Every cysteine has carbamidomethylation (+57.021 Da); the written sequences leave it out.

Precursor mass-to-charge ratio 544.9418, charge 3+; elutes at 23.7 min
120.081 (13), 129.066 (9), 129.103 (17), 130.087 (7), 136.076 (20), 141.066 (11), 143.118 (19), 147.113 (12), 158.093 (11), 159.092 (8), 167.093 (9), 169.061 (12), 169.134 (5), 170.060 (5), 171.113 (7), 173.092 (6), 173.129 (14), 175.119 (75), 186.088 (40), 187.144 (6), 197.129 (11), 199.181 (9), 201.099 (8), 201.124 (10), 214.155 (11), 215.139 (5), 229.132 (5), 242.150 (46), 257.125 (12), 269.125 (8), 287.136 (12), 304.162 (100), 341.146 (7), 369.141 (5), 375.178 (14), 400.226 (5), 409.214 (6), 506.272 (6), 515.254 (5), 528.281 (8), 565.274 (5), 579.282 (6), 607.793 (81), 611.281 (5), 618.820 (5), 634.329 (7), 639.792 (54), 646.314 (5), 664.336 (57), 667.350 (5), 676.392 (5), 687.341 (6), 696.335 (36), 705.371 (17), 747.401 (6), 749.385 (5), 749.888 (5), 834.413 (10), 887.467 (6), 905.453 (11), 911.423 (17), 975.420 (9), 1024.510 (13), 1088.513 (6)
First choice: AGILGQM(+15.99)EELRDER - 99%
Mods: oxidation on M7; Formula: C66H113N21O25S; Precursor mass error: +6.0 ppm; Cleavages seen: 7 of 13; Observed mass: 1631.804 Da
Interpreted peaks: 129.066 b(2); 158.093 y(1)-NH3; 175.119 y(1); 214.155 a(3); 242.150 b(3); 287.136 y(2)-NH3; 304.162 y(2); 409.214 y(6)++; 528.281 int EELR; 579.282 y(9)-CH4SO++; 607.793 y(10)-CH4SO++; 611.281 y(9)++; 639.792 y(10)++; 664.336 y(11)-CH4SO++; 696.335 y(11)++

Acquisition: Digested with trypsin. Tandem mass spectra were obtained on Q Exactive HF.